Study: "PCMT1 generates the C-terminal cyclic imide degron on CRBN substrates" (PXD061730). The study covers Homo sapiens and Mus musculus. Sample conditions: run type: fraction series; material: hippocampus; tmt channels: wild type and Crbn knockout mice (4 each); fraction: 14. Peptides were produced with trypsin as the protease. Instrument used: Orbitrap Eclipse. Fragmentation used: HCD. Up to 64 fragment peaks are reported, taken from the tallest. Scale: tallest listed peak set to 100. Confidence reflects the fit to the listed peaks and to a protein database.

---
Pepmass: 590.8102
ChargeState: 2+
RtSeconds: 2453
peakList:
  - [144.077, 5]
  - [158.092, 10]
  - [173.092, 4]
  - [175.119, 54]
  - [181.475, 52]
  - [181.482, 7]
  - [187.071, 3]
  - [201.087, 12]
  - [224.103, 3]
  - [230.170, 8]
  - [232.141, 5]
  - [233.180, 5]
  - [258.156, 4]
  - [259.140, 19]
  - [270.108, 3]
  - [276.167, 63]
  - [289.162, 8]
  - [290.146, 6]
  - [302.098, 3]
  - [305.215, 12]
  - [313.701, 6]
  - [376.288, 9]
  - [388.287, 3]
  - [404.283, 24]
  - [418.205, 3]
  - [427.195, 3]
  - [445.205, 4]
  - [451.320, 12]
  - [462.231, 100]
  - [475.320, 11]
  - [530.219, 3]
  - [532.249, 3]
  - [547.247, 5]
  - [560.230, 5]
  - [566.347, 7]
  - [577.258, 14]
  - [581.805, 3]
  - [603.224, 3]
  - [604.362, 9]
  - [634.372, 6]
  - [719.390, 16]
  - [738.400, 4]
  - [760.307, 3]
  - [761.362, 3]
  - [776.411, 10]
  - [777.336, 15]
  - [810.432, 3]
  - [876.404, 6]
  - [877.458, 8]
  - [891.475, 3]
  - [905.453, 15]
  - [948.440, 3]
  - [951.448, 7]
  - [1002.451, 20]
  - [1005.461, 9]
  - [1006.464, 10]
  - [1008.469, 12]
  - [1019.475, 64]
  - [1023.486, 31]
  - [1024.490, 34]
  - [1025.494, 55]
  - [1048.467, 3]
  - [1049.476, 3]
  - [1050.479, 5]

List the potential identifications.
[+304.2071]-VAEDGETR (0.99)

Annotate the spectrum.
175.119 [y1], 276.167 [y2], 462.231 [y4], 577.258 [y5], 777.336 [y7], 404.283 [b1], 475.320 [b2], 604.362 [b3], 719.390 [b4], 776.411 [b5], 905.453 [b6], 158.092 [y1-NH3], 258.156 [y2-H2O], 259.140 [y2-NH3], 445.205 [y4-NH3], 560.230 [y5-NH3], 760.307 [y7-NH3], 376.288 [a1], 877.458 [a6], 581.805 [prec-H2O^2+], 173.092 [int(AE-CO)], 187.071 [int(GE)], 201.087 [int(AE)], 302.098 [int(EDG)], 305.215 [tag ion]

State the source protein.
Protein bicaudal D homolog 1 (BICD1, Q96G01, Homo sapiens), residues 83 to 90; the same sequence is also encoded elsewhere (other genes: 1).

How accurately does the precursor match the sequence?
The calculated m/z is 590.8101, so the error is +0.2 ppm.

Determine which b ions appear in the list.
b1, b2, b3, b4, b5 and b6.